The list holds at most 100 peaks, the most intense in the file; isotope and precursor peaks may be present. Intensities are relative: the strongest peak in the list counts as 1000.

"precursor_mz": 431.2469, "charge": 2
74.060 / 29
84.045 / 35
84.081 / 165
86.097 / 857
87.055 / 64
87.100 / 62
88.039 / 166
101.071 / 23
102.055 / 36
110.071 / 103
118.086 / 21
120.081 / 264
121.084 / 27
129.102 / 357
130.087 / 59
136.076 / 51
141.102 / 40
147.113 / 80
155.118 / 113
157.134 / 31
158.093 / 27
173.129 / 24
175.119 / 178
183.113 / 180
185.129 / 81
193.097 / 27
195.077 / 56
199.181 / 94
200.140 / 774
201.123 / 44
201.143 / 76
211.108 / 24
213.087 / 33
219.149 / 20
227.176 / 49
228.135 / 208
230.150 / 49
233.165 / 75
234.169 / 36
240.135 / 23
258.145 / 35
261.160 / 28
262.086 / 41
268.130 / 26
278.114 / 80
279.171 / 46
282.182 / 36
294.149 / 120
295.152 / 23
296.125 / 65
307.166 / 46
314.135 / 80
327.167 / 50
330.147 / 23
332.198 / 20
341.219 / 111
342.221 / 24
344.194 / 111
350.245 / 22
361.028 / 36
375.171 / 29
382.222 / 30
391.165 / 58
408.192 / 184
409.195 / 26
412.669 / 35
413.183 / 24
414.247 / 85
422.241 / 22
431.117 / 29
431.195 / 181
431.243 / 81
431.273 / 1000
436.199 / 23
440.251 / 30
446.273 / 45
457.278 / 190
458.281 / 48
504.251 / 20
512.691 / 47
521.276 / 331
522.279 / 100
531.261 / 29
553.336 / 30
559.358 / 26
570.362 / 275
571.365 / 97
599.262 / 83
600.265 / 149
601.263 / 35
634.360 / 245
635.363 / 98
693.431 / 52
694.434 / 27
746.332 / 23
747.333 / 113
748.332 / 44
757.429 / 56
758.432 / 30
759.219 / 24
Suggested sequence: NLILNM[Oxidation]K
Chance of being right: 99%
Other candidates: -
Mods: oxidation on M6; Formula: C37H68N10O11S; Precursor mass error: +0.3 ppm; Explained intensity: 51%; Neutral mass: 860.479 Da; Residues whose order the peaks leave open: N1-L2
Explained peaks:
84.081  imm. K-NH3
86.097  imm. L/I
87.055  a1
87.100  imm. L/I M+1
129.102  y1-H2O
130.087  y1-NH3
147.113  y1
200.140  a2
201.143  a2 M+1
211.108  b2-NH3
228.135  b2
230.150  y2-CH4SO
294.149  y2
295.152  y2 M+1
341.219  b3
342.221  b3 M+1
344.194  y3-CH4SO
375.171  internal-LNM[Oxidation]
391.165  y3-NH3
408.192  y3
409.195  y3 M+1
422.241  prec-H2O 2+
431.243  prec 2+
457.278  y4-CH4SO
458.281  y4-CH4SO M+1
504.251  y4-NH3
521.276  y4
522.279  y4 M+1
570.362  y5-CH4SO
571.365  y5-CH4SO M+1
634.360  y5
635.363  y5 M+1

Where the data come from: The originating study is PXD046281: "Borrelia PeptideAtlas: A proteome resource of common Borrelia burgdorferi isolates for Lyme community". Sample origin: Borreliella burgdorferi. Sample details: run type: fraction series; strain: B31-5A4; extract: total proteome, high pH reversed-phase fractionation; fraction: fraction 8.